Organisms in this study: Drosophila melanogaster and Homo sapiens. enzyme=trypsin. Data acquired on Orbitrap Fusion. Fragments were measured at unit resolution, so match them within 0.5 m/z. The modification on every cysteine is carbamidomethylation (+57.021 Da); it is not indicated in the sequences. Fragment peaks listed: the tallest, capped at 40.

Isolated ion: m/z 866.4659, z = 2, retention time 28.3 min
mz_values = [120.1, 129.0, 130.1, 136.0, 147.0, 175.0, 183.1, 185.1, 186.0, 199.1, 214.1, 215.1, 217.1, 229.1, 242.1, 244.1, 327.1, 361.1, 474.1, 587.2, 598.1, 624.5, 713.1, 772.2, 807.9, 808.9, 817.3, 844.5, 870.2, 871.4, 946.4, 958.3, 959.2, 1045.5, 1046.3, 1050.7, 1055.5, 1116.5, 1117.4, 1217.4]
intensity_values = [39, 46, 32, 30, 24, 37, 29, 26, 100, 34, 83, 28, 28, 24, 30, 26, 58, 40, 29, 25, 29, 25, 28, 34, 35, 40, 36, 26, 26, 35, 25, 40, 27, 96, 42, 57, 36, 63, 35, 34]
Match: NVLSTTASSVNALIADR, 0.99
PTMs: none; Formula: C72H126N22O27; Theoretical neutral mass: 1730.9163 Da; Error: +0.6 ppm; Backbone bonds with an ion: 12 of 16; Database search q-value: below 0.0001; Residues the ladder does not order: N1-V2, S4-T5, N11-A12, A15-D16
Peak annotations: 186.0 -> a2 | 1045.5 -> y10 | 214.1 -> b2 | 1116.5 -> y11 | 327.1 -> b3 | 1046.3 -> y10 M+1 | 361.1 -> y3 | 958.3 -> y9 | 175.0 -> y1 | 871.4 -> y8 | 1117.4 -> y11 M+1 | 1217.4 -> y12 | 772.2 -> y7 | 474.1 -> y4 | 598.1 -> b6-H2O | 959.2 -> y9 M+1 | 587.2 -> y5